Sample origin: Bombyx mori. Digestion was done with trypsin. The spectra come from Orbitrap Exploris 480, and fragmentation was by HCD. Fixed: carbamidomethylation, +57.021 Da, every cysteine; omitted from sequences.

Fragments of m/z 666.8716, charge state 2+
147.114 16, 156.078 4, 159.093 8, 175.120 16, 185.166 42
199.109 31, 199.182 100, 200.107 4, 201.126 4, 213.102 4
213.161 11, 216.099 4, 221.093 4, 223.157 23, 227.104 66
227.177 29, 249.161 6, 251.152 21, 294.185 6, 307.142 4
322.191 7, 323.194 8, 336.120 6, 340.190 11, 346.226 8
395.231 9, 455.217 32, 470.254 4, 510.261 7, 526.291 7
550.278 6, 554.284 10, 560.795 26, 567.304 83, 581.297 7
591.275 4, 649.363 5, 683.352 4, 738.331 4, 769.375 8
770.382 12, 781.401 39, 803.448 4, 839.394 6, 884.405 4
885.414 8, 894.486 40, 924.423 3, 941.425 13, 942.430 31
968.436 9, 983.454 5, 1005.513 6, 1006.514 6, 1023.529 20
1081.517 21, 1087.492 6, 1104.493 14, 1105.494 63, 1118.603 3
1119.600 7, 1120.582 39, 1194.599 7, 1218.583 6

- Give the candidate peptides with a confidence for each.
  1. VIPEIDVPGHTR (confidence 0.99)

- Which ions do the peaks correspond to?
  175.12 → y1
470.25 → y4
567.30 → y5
781.40 → y7
894.49 → y8
1023.53 → y9
1120.58 → y10
560.80 → y10++
213.16 → b2
550.28 → y5-NH3
1005.51 → y9-H2O
649.36 → b6-H2O
185.17 → a2
340.19 → int. IPE
455.22 → int. PEID
554.28 → int. PEIDV
1006.51 → y9-H2O iso1
Probable co-eluting peptide: IIYGDSTADTFK [z=2] - y1 147.11, b2 227.18, y2 294.19, y3 395.23, y4 510.26, y5 581.30, y7 769.38, y8 884.41, y9 941.43, y10 1104.49